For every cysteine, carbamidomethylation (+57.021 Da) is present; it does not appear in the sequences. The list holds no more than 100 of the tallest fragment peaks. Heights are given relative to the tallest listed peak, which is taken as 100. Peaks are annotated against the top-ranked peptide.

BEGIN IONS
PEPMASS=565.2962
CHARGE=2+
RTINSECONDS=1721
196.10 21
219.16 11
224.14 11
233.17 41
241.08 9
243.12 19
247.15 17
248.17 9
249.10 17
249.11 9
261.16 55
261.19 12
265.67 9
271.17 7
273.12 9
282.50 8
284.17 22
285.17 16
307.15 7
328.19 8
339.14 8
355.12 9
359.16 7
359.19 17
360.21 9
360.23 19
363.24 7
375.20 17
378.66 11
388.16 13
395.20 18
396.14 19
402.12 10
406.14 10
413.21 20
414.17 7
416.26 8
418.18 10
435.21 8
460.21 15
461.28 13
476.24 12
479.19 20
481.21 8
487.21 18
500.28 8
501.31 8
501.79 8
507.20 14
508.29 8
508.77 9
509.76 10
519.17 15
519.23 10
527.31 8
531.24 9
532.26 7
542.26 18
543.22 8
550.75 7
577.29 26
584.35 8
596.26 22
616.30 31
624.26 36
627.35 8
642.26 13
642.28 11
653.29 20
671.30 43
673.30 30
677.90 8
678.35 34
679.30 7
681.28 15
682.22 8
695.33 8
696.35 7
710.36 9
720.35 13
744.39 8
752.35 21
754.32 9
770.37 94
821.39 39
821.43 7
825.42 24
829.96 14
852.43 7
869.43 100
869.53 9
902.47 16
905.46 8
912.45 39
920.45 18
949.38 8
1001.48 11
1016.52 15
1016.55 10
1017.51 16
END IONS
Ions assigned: 233.17: a2, 261.16: b2, 284.17: y2, 328.19: internal VVE, 360.23: b3, 395.20: y3-H2O, 413.21: y3, 487.21: internal VEEE, 542.26: y4, 653.29: y5-H2O, 671.30: y5, 752.35: y6-H2O, 770.37: y6, 869.43: y7, 1016.52: y8
Interpretation: LFVVEEEHK - secure
Modifications: none; Elemental formula: C52H80N12O16; Mass error: -3.3 ppm; Matched intensity: 32%; Bond coverage: 7 of 8; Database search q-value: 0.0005; Measured neutral mass: 1128.578 Da; Order not shown by the fragments: H8-K9

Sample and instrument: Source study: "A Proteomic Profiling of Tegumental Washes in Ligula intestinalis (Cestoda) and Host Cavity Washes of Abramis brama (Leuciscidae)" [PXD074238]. Enzyme used for proteolysis: trypsin. Analysis was carried out on timsTOF Pro.